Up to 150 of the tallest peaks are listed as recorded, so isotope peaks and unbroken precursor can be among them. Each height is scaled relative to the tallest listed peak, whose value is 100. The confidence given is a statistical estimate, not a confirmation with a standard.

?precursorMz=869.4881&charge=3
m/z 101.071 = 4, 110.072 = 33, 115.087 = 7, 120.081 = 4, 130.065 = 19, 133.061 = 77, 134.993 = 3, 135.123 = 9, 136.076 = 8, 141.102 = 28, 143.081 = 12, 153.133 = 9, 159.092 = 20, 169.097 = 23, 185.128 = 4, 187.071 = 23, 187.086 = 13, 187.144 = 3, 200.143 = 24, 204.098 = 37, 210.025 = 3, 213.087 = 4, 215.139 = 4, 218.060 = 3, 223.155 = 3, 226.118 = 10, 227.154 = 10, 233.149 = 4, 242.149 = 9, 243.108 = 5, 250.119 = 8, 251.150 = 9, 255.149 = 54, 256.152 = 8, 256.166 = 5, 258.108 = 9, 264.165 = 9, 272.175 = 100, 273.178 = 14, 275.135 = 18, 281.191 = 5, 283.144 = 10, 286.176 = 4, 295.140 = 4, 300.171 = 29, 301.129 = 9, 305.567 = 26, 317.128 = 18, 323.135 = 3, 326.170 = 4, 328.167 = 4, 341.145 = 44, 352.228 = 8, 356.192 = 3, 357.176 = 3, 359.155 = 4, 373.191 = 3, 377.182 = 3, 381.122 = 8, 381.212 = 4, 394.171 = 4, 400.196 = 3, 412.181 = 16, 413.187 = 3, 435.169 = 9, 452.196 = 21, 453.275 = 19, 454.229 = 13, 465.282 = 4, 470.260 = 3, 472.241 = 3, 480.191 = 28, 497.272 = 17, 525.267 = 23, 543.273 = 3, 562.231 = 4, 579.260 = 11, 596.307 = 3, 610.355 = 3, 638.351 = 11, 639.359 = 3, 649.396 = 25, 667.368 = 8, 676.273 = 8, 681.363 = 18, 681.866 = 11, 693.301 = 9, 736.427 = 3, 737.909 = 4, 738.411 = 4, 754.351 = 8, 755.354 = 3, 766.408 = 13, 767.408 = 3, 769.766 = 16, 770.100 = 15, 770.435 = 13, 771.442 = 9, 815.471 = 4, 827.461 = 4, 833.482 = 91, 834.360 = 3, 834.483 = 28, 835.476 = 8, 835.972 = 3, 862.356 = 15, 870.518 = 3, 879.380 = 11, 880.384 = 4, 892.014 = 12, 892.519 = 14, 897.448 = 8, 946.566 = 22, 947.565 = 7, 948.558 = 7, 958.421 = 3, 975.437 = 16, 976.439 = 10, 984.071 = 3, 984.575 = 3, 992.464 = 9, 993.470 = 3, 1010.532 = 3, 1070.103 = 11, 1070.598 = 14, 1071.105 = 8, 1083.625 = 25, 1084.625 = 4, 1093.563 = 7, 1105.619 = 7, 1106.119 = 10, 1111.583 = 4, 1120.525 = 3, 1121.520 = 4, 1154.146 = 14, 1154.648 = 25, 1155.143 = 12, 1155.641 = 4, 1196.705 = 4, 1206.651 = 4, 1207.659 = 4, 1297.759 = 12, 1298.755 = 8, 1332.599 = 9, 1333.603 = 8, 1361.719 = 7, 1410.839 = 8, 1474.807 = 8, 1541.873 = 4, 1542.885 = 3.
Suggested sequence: WLPAGDALLQMITIHLPSPVTAQK[Label:13C(6)] (almost certain)
Elemental formula: C114[13C]6H194N30O32S
Calculated monoisotopic mass: 2605.4397 Da
Error: +1.0 ppm
Cleavages seen: 19 of 23
Taxon: Mus musculus
Order not shown by the fragments: W1-L2, G5-D6, L9-Q10, P19-V20
Identified fragments:
- 153.133: y1
- 281.191: y2
- 352.228: y3
- 453.275: y4
- 649.396: y6
- 736.427: y7
- 833.482: y8
- 946.566: y9
- 1083.625: y10
- 1196.705: y11
- 1297.759: y12
- 1410.839: y13
- 1541.873: y14
- 892.014: y16++
- 948.558: y17++
- 984.071: y18++
- 1070.103: y20++
- 1105.619: y21++
- 1154.146: y22++
- 769.766: y22+++
- 300.171: b2
- 135.123: y1-H2O
- 264.165: y2-NH3
- 815.471: y8-H2O
- 272.175: a2
- 226.118: internal PAG
- 341.145: internal PAGD
- 357.176: internal GDAL
- 373.191: internal LQM
- 381.212: internal PSPV
- 412.181: internal PAGDA
- 465.282: internal ITIH
- 497.272: internal PVTAQ
- 525.267: internal PAGDAL
- 101.071: imm Q
- 110.072: imm H
- 159.092: imm W
- 273.178: a2 iso1
- 413.187: internal PAGDA iso1
- 770.100: y22+++ iso1
- 770.435: y22+++ iso2
- 834.483: y8 iso1
- 892.519: y16++ iso1
- 947.565: y9 iso1
- 984.575: y18++ iso1
- 1070.598: y20++ iso1
- 1071.105: y20++ iso2
- 1084.625: y10 iso1
- 1106.119: y21++ iso1
- 1154.648: y22++ iso1
- 1155.143: y22++ iso2
- 1155.641: y22++ iso3
- 1298.755: y12 iso1
- 1542.885: y14 iso1

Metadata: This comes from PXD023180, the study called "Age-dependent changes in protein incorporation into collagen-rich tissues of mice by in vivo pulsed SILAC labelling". The sample originates from Mus musculus. Sample conditions: treatment: pulsed SILAC heavy lysine diet. The enzyme used for digestion was trypsin. How were the ions fragmented? By HCD.